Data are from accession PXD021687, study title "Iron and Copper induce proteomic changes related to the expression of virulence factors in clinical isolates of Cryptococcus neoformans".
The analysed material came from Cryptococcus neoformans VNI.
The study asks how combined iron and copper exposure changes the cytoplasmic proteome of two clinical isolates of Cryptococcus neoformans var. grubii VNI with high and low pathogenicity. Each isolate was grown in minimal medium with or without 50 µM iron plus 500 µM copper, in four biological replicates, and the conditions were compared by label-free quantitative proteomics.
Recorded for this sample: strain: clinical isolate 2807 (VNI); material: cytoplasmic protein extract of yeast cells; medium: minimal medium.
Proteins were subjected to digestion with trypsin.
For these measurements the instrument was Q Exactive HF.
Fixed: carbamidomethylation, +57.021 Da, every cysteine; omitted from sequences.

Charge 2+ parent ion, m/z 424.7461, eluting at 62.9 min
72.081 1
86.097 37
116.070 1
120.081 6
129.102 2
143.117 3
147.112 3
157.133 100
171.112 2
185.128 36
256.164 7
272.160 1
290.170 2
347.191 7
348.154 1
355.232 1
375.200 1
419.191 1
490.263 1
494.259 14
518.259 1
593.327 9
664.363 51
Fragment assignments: 147.112 (y1), 290.170 (y2), 347.191 (y3), 494.259 (y4), 593.327 (y5), 664.363 (y6), 185.128 (b2), 256.164 (b3), 355.232 (b4), 129.102 (y1-H2O), 272.160 (y2-H2O), 157.133 (a2), 143.117 (internal AV-CO), 171.112 (internal AV), 348.154 (internal FGE[Methyl]), 375.200 (internal AVFG), 72.081 (Imm-V), 86.097 (Imm-L/I), 120.081 (Imm-F)
ID: AIAVFGE[Methyl]K, 90%
Mods: methylation on E7
Elemental formula: C40H65N9O11
Matched intensity: 98%
Protein match: Glyceraldehyde-3-phosphate dehydrogenase (CNAG_06699, J9VRH1)
Residues: 72-79
Species: Cryptococcus neoformans
Observed mass: 847.478 Da
Order not fixed by the main ion series: A1-I2